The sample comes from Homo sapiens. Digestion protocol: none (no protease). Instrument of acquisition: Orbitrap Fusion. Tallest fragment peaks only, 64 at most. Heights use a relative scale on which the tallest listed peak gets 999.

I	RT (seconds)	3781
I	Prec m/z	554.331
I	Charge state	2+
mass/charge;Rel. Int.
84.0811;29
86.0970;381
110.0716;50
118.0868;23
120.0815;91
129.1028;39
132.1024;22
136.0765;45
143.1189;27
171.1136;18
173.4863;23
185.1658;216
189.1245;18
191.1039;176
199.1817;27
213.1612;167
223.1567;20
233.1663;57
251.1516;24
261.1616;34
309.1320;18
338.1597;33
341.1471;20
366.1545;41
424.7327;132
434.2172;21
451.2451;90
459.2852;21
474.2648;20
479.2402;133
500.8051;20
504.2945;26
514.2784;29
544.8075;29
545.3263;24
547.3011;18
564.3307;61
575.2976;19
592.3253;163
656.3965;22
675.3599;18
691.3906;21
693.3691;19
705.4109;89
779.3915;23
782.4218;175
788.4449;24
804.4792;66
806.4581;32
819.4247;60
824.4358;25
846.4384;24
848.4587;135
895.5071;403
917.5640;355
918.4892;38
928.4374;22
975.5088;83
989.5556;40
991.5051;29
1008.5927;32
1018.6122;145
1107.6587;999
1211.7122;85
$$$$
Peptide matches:
1. VLIGGNHLITA (prob. 0.99)
Modified residues: none | Chemical formula: C50H86N14O14 | Calculated monoisotopic mass: 1106.6448 Da | Protein match: Rho GTPase-activating protein 11A (ARHGAP11A, Q6P4F7) | Position in protein: 386-396 | Species: Homo sapiens | Residues whose order the peaks leave open: G4-H7
Peak labels:
Imm-L/I 86.0970
Imm-H 110.0716
int(IG-28) 143.1189
int(IG) 171.1136
a2 185.1658
y2 191.1039
b2 213.1612
int(HL-28) 223.1567
int(HL) 251.1516
int(GNH) 309.1320
int(GGNH) 366.1545
b9^2+ 459.2852
b10-18^2+ 500.8051
precursor-18^2+ 545.3263
b7 691.3906
y8 782.4218
b8 804.4792
y9 895.5071
b9 917.5640
y10 1008.5927
b10 1018.6122
precursor 1107.6587